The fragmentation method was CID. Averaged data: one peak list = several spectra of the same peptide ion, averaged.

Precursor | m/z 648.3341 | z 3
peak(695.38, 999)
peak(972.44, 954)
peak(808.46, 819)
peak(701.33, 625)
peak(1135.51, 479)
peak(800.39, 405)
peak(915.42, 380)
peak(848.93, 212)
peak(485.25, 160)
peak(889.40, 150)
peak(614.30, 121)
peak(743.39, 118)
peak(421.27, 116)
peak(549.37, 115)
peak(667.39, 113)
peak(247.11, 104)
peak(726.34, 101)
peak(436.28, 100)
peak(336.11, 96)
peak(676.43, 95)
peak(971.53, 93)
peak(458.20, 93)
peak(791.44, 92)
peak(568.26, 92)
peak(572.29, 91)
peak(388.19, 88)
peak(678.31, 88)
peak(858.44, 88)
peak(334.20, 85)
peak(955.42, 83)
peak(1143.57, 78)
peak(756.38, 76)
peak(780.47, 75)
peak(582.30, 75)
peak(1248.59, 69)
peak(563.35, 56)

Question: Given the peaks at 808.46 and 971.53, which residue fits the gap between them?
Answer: Spacing 163.07 -> tyrosine (Y), residue mass 163.06.

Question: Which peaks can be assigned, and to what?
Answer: 247.11 [y2]; 336.11 [internal YGD]; 388.19 [b3]; 421.27 [internal PPII]; 436.28 [internal KPPI]; 458.20 [y4]; 485.25 [b4]; 568.26 [y10++]; 572.29 [b10++]; 582.30 [b5]; 614.30 [y5]; 667.39 [a6]; 695.38 [b6]; 701.33 [y6]; 743.39 [b13++]; 780.47 [a7]; 791.44 [b7-NH3]; 800.39 [y7]; 808.46 [b7]; 848.93 [b15++]; 915.42 [y8]; 955.42 [y9-NH3]; 971.53 [b8]; 972.44 [y9]; 1135.51 [y10]; 1143.57 [b10]; 1248.59 [y11]

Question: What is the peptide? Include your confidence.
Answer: C(cam)VKPPIIYGDVSRPNPM
Reliability: 0.99
Other contenders: none found

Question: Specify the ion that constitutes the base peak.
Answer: The ion at m/z 695.38 is b6, corresponding to the first 6 residues (CVKPPI), charge 1+.

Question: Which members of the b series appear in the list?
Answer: b3, b4, b5, b6, b7, b8, b10, b13 and b15.